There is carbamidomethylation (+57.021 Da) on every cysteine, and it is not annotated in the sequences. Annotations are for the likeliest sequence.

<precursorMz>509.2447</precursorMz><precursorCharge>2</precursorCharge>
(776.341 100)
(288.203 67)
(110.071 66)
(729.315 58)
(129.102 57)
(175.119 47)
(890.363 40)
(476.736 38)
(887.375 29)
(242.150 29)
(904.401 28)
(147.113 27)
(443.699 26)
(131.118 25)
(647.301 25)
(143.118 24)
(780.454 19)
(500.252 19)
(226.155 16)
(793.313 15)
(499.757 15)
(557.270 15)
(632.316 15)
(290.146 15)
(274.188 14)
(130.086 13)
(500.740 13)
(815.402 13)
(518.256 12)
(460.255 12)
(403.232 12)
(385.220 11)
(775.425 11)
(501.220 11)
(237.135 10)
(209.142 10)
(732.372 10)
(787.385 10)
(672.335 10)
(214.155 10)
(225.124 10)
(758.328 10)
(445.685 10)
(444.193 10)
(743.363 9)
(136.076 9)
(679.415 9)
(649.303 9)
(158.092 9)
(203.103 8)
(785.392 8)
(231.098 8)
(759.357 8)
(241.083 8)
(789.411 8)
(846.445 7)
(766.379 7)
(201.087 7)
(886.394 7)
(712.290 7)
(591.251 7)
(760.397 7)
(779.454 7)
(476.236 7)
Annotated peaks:
* 158.09 = y1-NH3
* 175.12 = y1
* 214.16 = a2
* 225.12 = b2-NH3
* 242.15 = b2
* 274.19 = y2
* 385.22 = y3-H2O
* 403.23 = y3
* 443.70 = y7-H2O++
* 444.19 = y7-NH3++
* 518.26 = y4
* 647.30 = y5
* 758.33 = y6-H2O
* 776.34 = y6
* 886.39 = y7-H2O
* 887.38 = y7-NH3
* 904.40 = y7
Leading candidate: IQEEDEVR
ID confidence: 99%
Molecular formula: C41H68N12O18; Theoretical neutral mass: 1016.4775 Da; Precursor error: -2.6 ppm; Intensity explained: 33%; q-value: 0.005; Species: Scophthalmus maximus; Measured neutral mass: 1016.475 Da; Order taken from the database: none
Probably mixed in: KPSDWDDR (2+), giving b2 226.16, y2 290.15, y4 591.25, b6 729.32, y6 793.31, y7 890.36

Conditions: The sample was sourced from Scophthalmus maximus. The sample: material: liver lipid droplets; time: 48 hours post-injection; treatment: PBS injection (control). Proteolytic enzyme: trypsin. Acquired on Q Exactive HF with HCD.